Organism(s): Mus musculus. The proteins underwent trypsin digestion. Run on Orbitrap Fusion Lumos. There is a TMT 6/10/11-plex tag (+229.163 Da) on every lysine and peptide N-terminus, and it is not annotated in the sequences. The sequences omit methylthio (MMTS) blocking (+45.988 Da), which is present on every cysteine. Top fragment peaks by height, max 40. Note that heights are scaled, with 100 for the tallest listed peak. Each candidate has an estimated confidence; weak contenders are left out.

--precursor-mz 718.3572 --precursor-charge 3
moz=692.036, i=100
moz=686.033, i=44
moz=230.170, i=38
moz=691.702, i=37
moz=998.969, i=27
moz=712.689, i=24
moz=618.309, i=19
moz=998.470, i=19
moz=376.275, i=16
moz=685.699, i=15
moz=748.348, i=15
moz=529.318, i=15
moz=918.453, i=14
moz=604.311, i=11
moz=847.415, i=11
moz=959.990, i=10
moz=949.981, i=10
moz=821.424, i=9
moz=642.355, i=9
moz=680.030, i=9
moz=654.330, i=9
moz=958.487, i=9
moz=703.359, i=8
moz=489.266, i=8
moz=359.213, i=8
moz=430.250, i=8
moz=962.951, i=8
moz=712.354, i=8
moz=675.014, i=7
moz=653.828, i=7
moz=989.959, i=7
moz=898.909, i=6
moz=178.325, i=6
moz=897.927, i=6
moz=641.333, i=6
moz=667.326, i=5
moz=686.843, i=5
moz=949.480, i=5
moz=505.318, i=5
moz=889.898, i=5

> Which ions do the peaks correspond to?
376.275 (y1 +K); 505.318 (y2 +E); 748.348 (y3 +Y(+79.97)); 847.415 (y4 +V); 918.453 (y5 +A); 897.927 (y12^2); 359.213 (b1 +E); 430.250 (b2 +A); 529.318 (b3 +V); 821.424 (b5 +YE); 489.266 (b6^2 +R); 618.309 (b8^2 +EE); 653.828 (b9^2 +A); 703.359 (b10^2 +V); 685.699 (parent-H3PO4^3); 712.354 (parent-H2O^3); 230.170 (cleaved tag); 654.330 (b9^2 M+1)

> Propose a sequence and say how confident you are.
EAVYEREEAVY(+79.97)EK
Chance of being right: 0.99

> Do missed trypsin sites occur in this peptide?
Missed cleavage count: 1; located after R6.

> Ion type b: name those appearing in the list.
b1, b2, b3, b5, b6, b8, b9 and b10.

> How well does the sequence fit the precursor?
The theoretical value, m/z 718.3571, yields a relative error of +0.1 ppm.

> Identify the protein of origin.
Titin (Ttn, A2ASS6), residues 9941 to 9953.